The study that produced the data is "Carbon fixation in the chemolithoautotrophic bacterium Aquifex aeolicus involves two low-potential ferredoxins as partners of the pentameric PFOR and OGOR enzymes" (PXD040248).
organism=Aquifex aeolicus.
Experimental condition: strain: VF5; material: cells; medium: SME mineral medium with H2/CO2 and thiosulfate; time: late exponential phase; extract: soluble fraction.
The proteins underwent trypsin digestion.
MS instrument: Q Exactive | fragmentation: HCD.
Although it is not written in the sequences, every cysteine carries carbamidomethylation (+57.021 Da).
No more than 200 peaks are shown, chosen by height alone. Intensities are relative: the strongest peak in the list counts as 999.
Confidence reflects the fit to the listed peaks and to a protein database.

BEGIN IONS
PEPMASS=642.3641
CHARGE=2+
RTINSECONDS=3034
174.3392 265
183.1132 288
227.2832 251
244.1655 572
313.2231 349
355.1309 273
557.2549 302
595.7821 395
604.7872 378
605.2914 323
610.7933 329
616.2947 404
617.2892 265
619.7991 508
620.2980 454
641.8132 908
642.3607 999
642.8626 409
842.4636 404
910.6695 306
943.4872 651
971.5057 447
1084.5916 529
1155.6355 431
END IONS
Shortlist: {"KAIEIIEENPK": "confident"}
Theoretical neutral mass: 1282.7133 Da
Precursor error: +0.3 ppm
Backbone bonds with an ion: 6 of 10
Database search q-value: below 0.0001
From protein: Putative 8-amino-7-oxononanoate synthase (bioF, O66875)
Taxon: Aquifex aeolicus
Fragment annotation:
244.17 y2
616.29 y5
842.46 y7
971.51 y8
1084.59 y9
1155.64 y10
313.22 b3
183.11 b2-NH3
642.36 parent 2+
642.86 parent 2+ 13C